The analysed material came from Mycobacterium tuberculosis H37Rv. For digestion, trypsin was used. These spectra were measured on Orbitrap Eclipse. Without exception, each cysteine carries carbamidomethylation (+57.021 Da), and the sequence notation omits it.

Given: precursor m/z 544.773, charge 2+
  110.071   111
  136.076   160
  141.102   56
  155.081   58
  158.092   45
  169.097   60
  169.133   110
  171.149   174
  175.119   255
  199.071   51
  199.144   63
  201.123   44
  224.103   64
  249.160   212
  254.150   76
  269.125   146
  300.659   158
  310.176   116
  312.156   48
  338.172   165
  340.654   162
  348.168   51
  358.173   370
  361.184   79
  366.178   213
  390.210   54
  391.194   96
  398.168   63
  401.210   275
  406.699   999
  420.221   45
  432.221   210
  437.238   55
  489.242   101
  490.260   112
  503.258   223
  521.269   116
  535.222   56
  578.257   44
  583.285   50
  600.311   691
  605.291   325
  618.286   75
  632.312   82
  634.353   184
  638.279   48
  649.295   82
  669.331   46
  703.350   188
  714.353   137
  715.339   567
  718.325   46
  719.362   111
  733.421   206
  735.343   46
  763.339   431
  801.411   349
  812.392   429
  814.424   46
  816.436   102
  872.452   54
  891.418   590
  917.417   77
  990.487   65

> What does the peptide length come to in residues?
Number of residues: 9.

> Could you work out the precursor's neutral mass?
(m/z − 1.00728) × 2 = 1087.531 Da.

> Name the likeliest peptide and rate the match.
YLPPEAQDR
Confidence: 0.99

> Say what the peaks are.
y1 = 175.119, y4 = 489.242, y5 = 618.286, y6 = 715.339, y6++ = 358.173, y7 = 812.392, y7++ = 406.699, y1-NH3 = 158.092, a2 = 249.160, internal-LPPE = 437.238, internal-PPEAQD = 638.279, Imm-Y = 136.076
Likely also present: DLHPDANPGNPAAGER (3+, m/z 544.26): y3 = 361.184, b3 = 366.178, y4 = 432.221, y5 = 503.258, b5 = 578.257, y6 = 600.311, b6 = 649.295, y7 = 714.353, b7 = 763.339, b9 = 917.417